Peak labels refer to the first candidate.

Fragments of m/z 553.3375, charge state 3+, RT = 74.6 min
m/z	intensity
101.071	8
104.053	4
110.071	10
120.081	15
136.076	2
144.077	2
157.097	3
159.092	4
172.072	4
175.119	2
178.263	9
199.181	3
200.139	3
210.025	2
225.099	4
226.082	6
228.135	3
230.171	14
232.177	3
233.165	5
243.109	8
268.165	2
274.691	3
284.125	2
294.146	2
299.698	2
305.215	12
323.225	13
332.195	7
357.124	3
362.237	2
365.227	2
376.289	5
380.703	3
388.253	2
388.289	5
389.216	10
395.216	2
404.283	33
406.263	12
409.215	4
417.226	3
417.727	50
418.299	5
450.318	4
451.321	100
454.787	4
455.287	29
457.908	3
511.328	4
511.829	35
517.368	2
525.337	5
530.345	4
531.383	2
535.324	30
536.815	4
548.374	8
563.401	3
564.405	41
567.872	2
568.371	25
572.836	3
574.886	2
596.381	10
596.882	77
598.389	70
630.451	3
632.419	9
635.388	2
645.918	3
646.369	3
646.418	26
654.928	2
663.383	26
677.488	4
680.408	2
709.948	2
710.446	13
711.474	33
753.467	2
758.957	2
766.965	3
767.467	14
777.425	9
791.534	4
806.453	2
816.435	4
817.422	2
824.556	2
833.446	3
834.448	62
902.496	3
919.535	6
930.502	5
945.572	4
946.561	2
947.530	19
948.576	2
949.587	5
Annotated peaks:
451.321,y1 +K(tmtpro)
598.389,y2 +F
299.698,y2^2
711.474,y3 +L
824.556,y4 +L
404.283,b1 +(tmtpro)-V
535.324,b2 +M
663.383,b3 +Q
777.425,b4 +N
834.448,b5 +G
947.530,b6 +L
816.435,b5-H2O
817.422,b5-NH3
930.502,b6-NH3
376.289,a1
635.388,a3
806.453,a5
919.535,a6
144.077,NG-CO internal
172.072,NG internal
243.109,QN internal
101.071,immonium Q
104.053,immonium M
120.081,immonium F
305.215,cleaved tag
Sequence: (tmtpro)-VMQNGLLFK(tmtpro), 0.99
Mods: a TMTpro tag on the N-terminus and a TMTpro tag on K9; Formula: C64[13C]14H130N14[15N]4O18S; Share of listed intensity explained: 44%; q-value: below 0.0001; From protein: Glycerol-3-phosphate dehydrogenase 1-like protein (Gpd1l, Q3ULJ0); Protein's organism: Mus musculus; Measured neutral mass: 1656.991 Da

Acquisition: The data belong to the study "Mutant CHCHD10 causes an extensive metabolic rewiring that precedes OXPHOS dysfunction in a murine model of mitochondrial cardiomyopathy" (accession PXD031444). This sample is of Mus musculus origin. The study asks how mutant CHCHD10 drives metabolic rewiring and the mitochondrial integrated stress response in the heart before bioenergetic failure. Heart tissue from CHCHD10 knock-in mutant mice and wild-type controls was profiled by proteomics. Sample details: material: heart. The proteins underwent trypsin digestion. Note that the data were acquired on Orbitrap Fusion Lumos with HCD fragmentation.